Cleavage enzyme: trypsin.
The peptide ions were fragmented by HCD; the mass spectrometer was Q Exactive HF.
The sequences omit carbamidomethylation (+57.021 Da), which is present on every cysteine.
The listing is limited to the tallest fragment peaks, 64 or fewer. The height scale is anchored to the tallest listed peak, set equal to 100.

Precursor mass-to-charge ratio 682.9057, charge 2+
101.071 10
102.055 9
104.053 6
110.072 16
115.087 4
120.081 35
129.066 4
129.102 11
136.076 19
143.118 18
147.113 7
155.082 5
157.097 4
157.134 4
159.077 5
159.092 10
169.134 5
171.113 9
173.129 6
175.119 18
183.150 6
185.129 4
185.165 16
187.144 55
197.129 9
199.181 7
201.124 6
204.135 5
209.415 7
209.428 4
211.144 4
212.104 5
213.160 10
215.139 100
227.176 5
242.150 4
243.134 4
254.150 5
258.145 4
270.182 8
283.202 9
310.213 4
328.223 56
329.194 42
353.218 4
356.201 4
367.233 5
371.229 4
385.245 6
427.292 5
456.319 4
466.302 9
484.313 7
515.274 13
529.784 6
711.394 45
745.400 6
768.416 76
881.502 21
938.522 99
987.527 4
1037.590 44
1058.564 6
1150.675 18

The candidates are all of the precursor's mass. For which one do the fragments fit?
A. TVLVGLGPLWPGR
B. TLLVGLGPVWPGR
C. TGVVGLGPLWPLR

Candidate B, TLLVGLGPVWPGR. In terms of matched b and y ions, the counts are 4 for A, 14 for B and 3 for C.

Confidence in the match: near certain
Ion assignments: internal-VG-CO at 129.102 | internal-GL-CO at 143.118 | internal-GP at 155.082 | internal-VG at 157.097 | immonium W at 159.092 | internal-GL at 171.113 | y1 at 175.119 | internal-LV-CO at 185.165 | a2 at 187.144 | b2-H2O at 197.129 | internal-LL-CO at 199.181 | internal-LV at 213.160 | b2 at 215.139 | internal-LL at 227.176 | internal-GPV at 254.150 | internal-LVG at 270.182 | b3-H2O at 310.213 | b3 at 328.223 | y3 at 329.194 | y6 2+ at 356.201 | internal-LGPV at 367.233 | b4 at 427.292 | a5 at 456.319 | b5-H2O at 466.302 | b5 at 484.313 | y4 at 515.274 | y6 at 711.394 | y7 at 768.416 | y8 at 881.502 | y9 at 938.522 | y10 at 1037.590 | y11 at 1150.675